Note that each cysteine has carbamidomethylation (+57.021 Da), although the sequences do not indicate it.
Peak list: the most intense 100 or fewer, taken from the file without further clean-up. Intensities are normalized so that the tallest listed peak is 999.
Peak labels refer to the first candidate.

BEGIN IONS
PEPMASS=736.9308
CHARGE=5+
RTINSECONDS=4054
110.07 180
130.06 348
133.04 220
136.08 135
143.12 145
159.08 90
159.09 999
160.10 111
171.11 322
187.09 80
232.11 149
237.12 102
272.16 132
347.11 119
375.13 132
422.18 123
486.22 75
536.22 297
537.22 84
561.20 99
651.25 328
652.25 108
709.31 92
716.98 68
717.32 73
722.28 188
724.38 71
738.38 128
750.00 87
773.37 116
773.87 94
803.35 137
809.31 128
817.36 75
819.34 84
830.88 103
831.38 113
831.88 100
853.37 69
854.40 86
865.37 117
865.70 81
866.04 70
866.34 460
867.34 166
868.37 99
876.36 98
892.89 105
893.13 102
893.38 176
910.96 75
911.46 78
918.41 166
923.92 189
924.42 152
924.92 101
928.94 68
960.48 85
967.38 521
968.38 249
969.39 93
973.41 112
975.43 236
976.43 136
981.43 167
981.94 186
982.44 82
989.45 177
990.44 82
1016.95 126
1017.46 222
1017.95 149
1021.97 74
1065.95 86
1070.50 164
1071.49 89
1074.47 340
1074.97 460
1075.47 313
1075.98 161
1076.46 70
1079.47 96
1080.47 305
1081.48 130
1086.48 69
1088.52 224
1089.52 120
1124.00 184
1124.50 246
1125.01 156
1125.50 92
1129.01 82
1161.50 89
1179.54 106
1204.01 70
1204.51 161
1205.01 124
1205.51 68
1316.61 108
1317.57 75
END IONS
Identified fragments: {"422.18": "y_3", "536.22": "y_4", "651.25": "y_5", "722.28": "y_6", "809.31": "y_7", "866.34": "y_8", "967.38": "y_9", "1080.47": "y_10", "1179.54": "y_11", "1316.61": "y_12", "773.37": "y_14 2+", "830.88": "y_15 2+", "923.92": "y_16 2+", "981.43": "y_17 2+", "1016.95": "y_18 2+", "1074.47": "y_19 2+", "1124.00": "y_20 2+", "1204.01": "y_21 2+", "171.11": "b_2", "272.16": "b_3", "918.41": "b_9", "989.45": "b_10", "1088.52": "b_11", "1065.95": "y_19-NH3 2+", "486.22": "b_10-H2O 2+", "1070.50": "b_11-H2O", "143.12": "a_2", "159.08": "int. GT", "347.11": "int. WC", "375.13": "int. CVD", "110.07": "immonium H", "133.04": "immonium C(cam)", "136.08": "immonium Y", "159.09": "immonium W", "160.10": "immonium W isotope", "537.22": "y_4 isotope", "652.25": "y_5 isotope", "773.87": "y_14 2+ isotope", "831.38": "y_15 2+ isotope", "831.88": "y_15 2+ 2nd isotope", "867.34": "y_8 isotope", "924.42": "y_16 2+ isotope", "924.92": "y_16 2+ 2nd isotope", "968.38": "y_9 isotope", "969.39": "y_9 2nd isotope", "981.94": "y_17 2+ isotope", "982.44": "y_17 2+ 2nd isotope", "1017.46": "y_18 2+ isotope", "1017.95": "y_18 2+ 2nd isotope", "1074.97": "y_19 2+ isotope", "1075.47": "y_19 2+ 2nd isotope", "1075.98": "y_19 2+ 3rd isotope", "1081.48": "y_10 isotope", "1089.52": "b_11 isotope", "1124.50": "y_20 2+ isotope", "1125.01": "y_20 2+ 2nd isotope", "1125.50": "y_20 2+ 3rd isotope", "1204.51": "y_21 2+ isotope", "1205.01": "y_21 2+ 2nd isotope", "1205.51": "y_21 2+ 3rd isotope"}
Assignment: LGTYMGHTGAVWCVDADWDTKHVLTGSADNSCR - 99%
Chemical formula: C156H234N46O52S3; Theoretical neutral mass: 3679.6242 Da; Mass error: -1.8 ppm; Share of listed intensity explained: 73%; Bond coverage: 23 of 32; Protein: Eukaryotic translation initiation factor 3 subunit I (EIF3I, Q13347); Position in protein: 45-77; Protein's organism: Homo sapiens; Neutral mass: 3679.618 Da; Stretches of unproven order: L1-G2, Y4-G9, T20-K21, S31-R33

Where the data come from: The sample under study is from Homo sapiens. Experimental condition: extract: whole proteome; method: triplex SILAC (light/medium/heavy), basic reversed-phase fractionation, Q Exactive; silac mix: light lenalidomide 1 uM, medium lenalidomide 10 uM, heavy DMSO; fraction: 17. Protein cleavage by trypsin. Precursors were fragmented using HCD.